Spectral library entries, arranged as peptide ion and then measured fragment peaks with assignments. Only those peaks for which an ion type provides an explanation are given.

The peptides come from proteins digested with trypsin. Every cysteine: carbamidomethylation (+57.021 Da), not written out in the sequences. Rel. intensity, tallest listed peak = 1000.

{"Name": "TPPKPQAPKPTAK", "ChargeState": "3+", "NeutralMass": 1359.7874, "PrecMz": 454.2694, "ions": [[129.10, 301, "y1-H2O"], [171.11, 341, "a2"], [199.11, 161, "b2"], [297.16, 133, "PQA internal"], [416.25, 181, "y4"], [503.31, 61, "b5-H2O"], [533.33, 60, "y10++"], [641.39, 221, "y6"], [694.42, 46, "y7-H2O"], [712.44, 121, "y7"], [937.56, 382, "y9"], [1144.70, 66, "y11-H2O"], [1162.71, 1000, "y11"], [1259.77, 86, "y12"]]}
Certainty: 0.90